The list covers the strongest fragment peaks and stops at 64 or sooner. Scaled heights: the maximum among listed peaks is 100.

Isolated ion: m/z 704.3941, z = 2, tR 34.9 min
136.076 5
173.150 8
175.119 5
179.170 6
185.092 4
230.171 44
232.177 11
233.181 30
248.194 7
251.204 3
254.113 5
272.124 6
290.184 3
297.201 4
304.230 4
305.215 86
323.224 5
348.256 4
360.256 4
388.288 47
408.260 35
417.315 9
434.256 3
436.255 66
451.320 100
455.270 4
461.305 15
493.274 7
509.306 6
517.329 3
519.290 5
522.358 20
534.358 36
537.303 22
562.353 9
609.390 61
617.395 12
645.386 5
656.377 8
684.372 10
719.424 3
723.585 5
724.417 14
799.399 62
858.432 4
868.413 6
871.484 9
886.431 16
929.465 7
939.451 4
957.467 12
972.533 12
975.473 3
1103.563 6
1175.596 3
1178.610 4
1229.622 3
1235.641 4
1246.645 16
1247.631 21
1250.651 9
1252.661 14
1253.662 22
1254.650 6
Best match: (tmtpro)-MTFDSAK(tmtpro) (very high)
Elemental formula: C50[13C]14H104N10[15N]4O18S
Measured neutral mass: 1406.774 Da
Marked peaks:
whole tag: 305.215
a1: 408.260
b1: 436.255
y1: 451.320
a2: 509.306
b2-H2O: 519.290
y2: 522.358
b2: 537.303
y3: 609.390
a3: 656.377
b3: 684.372
y4: 724.417
b4: 799.399
a5: 858.432
b5-H2O: 868.413
y5: 871.484
b5: 886.431
b6-H2O: 939.451
b6: 957.467
y6: 972.533

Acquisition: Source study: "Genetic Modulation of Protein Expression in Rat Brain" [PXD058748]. The sample under study is from Rattus norvegicus. Conditions of this sample: material: whole brain. Digested with trypsin. Acquired on Orbitrap Fusion with HCD.